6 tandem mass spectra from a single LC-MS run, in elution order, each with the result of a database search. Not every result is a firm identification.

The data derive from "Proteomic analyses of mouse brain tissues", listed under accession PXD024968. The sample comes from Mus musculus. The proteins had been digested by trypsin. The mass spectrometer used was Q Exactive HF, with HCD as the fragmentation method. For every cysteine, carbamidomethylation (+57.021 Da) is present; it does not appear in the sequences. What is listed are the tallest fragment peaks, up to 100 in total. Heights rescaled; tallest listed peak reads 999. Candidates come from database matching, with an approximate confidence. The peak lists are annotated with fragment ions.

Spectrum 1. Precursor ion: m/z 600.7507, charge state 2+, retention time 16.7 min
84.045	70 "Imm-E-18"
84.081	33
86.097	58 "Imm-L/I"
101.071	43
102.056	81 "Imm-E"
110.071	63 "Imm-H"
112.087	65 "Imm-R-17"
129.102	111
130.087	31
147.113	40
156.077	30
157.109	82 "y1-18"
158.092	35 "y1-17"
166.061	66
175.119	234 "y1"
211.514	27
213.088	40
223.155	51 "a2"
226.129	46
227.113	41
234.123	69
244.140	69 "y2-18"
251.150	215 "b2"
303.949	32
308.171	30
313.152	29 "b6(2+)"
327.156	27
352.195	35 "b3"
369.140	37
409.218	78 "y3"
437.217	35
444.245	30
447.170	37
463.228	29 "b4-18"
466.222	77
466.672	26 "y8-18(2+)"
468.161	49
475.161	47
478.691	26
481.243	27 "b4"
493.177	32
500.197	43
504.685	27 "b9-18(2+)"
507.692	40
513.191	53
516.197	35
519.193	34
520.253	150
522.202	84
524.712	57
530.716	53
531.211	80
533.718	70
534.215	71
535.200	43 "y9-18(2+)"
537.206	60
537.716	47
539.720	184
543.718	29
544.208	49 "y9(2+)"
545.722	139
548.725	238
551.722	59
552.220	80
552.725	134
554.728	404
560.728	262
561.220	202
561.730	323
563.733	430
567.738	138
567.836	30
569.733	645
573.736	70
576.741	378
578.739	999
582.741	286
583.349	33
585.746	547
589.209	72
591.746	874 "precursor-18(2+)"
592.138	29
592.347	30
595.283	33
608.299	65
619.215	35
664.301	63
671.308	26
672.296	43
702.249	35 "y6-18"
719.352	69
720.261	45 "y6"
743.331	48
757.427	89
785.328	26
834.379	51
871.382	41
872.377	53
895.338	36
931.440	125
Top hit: LHTESGEFSR plus a calcium ion in place of two protons (+37.947 Da), site not determined
Match confidence: 70%
Competing matches: another sequence or form - 30%
Measured neutral mass: 1199.487 Da

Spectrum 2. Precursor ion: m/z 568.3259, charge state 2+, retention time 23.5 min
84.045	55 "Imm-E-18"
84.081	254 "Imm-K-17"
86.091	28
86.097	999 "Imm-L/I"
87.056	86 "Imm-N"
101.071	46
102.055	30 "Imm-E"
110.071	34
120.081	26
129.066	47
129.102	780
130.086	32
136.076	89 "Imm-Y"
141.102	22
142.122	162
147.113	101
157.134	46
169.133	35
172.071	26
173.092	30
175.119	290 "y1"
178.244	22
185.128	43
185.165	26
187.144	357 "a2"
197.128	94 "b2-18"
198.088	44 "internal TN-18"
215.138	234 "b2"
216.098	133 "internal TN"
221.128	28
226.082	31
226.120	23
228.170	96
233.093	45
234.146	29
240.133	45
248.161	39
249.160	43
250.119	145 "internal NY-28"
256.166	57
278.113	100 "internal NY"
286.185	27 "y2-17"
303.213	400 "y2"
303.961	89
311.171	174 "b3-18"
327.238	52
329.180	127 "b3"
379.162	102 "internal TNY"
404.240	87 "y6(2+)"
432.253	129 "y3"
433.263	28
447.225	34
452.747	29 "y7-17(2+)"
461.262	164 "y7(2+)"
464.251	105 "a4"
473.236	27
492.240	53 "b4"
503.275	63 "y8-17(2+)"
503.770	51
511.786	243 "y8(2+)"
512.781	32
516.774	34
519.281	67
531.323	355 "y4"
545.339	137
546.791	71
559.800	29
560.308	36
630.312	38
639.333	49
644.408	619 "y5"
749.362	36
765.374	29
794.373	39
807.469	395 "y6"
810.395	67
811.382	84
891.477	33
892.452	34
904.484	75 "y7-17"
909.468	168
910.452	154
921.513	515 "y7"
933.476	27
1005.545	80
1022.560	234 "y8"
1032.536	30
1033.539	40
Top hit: ITNYIVEKR
Match confidence: 60%
Competing matches: ITNYVIEKR - 25%
More than one sequence is compatible with the scan.
Measured neutral mass: 1134.637 Da

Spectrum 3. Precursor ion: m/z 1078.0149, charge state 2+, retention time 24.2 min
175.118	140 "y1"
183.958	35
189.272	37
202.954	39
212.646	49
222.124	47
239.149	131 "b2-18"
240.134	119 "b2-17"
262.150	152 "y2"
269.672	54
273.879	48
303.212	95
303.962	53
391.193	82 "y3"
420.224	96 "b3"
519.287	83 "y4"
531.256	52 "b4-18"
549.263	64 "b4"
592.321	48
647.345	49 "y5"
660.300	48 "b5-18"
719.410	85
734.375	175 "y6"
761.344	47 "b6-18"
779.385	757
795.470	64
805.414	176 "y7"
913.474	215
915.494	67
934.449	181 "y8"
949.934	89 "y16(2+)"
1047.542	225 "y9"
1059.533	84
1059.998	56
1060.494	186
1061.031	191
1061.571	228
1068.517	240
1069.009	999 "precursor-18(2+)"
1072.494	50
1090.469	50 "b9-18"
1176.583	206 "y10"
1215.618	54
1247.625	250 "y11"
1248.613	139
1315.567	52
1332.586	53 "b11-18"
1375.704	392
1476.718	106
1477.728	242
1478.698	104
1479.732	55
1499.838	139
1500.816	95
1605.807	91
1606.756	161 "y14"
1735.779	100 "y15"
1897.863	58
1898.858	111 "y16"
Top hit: QKYEETQ(deam)AELEASQKESR
Match confidence: 95%
PTMs: deamidation on Q7
Error: +3.5 ppm
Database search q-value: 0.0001
Protein match: Myosin-4 (Myh4, Q5SX39)
Protein positions: 1462-1479
Measured neutral mass: 2154.015 Da

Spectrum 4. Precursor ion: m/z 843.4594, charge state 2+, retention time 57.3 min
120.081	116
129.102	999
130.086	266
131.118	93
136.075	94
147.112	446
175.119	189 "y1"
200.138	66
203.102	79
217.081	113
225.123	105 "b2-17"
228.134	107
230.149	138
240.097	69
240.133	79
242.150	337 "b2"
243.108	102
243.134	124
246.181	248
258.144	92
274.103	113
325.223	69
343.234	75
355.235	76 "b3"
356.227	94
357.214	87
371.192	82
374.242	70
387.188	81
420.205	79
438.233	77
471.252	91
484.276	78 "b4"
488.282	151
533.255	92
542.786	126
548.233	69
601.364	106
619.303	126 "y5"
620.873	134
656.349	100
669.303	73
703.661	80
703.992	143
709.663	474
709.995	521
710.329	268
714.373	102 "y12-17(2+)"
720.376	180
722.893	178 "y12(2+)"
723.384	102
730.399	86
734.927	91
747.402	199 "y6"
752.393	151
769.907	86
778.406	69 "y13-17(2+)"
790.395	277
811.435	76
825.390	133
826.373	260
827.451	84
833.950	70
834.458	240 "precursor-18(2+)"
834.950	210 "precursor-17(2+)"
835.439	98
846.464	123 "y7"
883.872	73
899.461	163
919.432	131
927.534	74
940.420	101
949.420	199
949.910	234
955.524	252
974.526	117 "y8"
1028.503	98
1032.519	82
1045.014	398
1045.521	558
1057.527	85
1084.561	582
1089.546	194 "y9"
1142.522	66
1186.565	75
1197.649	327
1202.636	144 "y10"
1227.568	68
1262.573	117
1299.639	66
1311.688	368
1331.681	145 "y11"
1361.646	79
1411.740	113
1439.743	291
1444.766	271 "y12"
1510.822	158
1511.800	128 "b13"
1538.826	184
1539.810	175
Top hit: IQLELN(deam)QVKSEIDR
Match confidence: 95%
PTMs: deamidation on N6
Error: +2.8 ppm
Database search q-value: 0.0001
Measured neutral mass: 1684.904 Da

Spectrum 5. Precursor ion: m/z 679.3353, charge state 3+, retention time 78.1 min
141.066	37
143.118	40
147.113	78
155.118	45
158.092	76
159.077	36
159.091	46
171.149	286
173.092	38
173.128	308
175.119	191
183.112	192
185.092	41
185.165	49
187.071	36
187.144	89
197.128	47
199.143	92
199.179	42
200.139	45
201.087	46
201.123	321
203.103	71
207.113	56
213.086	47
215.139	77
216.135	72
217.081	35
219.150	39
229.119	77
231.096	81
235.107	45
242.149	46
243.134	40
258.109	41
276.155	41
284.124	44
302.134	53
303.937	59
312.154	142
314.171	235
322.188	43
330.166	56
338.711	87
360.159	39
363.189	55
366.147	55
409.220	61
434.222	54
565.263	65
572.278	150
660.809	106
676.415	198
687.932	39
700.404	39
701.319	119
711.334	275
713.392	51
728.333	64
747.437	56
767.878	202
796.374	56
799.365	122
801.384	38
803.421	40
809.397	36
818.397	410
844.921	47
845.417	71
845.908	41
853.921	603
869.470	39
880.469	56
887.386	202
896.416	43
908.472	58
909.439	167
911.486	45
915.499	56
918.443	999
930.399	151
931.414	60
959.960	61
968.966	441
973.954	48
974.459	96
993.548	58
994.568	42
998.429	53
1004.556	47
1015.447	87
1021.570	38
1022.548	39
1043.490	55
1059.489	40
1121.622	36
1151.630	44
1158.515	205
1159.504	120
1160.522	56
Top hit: not identified
Measured neutral mass: 2034.984 Da

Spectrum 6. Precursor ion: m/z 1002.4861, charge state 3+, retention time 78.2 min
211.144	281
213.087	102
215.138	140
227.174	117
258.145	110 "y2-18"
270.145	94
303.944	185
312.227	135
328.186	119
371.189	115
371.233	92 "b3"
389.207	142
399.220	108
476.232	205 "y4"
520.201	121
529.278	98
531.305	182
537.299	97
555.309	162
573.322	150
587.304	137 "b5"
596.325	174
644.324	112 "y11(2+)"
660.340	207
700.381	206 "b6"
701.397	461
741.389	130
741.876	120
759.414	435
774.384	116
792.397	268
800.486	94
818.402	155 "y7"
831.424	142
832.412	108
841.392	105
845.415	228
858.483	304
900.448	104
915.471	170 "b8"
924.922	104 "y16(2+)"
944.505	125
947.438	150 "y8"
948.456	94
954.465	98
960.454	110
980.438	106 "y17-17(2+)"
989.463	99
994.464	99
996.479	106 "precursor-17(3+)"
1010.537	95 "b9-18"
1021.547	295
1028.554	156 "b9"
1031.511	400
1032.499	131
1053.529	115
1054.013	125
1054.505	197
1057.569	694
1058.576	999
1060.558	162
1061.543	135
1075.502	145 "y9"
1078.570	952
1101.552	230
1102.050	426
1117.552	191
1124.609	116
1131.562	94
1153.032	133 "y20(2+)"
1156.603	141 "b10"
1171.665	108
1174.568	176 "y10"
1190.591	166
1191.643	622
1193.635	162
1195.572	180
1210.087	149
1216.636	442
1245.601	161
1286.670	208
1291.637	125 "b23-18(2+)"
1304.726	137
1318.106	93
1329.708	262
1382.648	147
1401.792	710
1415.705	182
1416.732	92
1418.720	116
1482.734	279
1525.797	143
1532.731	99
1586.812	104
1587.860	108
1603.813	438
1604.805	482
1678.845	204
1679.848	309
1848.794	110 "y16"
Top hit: KLETDISQIQGEMEDIVQEARN(deam)AEEK picked at isotope +1
Match confidence: 55%
Competing matches: another sequence or form - 45%
Measured neutral mass: 3004.436 Da (M+1 peak)